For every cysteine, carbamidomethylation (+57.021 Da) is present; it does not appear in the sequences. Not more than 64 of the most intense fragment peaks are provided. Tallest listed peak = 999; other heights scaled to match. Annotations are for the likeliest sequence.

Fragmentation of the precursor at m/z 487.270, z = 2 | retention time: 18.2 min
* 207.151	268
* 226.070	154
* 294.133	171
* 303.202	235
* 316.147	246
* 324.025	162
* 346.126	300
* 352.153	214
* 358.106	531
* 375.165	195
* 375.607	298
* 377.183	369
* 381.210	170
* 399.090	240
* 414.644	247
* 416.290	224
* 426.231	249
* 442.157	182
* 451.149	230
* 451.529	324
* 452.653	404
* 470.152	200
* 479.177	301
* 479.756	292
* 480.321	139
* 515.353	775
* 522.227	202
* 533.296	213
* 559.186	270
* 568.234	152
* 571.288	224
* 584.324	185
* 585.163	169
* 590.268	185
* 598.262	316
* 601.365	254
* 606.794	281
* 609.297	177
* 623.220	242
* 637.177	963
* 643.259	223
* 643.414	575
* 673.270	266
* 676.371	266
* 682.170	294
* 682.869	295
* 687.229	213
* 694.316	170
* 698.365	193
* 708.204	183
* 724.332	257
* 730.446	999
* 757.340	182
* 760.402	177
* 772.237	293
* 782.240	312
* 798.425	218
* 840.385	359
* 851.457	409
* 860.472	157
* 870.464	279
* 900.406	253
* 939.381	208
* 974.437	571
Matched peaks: 303.202: y3, 416.290: y4, 515.353: y5, 643.414: y6, 730.446: y7, 442.157: b4-17
ID: NESQVIGVK
Confidence: confident
Lower-ranked matches: none close
Formula: C41H72N12O15
Monoisotopic mass: 972.5240 Da
Explained intensity: 16%
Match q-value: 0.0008
Source protein: Uncharacterized protein (Fjoh_0278, A5FNA1)
Location: 174-182
Protein's organism: Flavobacterium johnsoniae

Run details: The sample was obtained from Flavobacterium johnsoniae. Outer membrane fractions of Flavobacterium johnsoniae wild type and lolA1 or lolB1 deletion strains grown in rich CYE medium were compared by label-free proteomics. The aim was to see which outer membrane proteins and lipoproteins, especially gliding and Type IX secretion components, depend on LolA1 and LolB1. The proteins were cleaved with trypsin. MS/MS acquired on timsTOF Pro.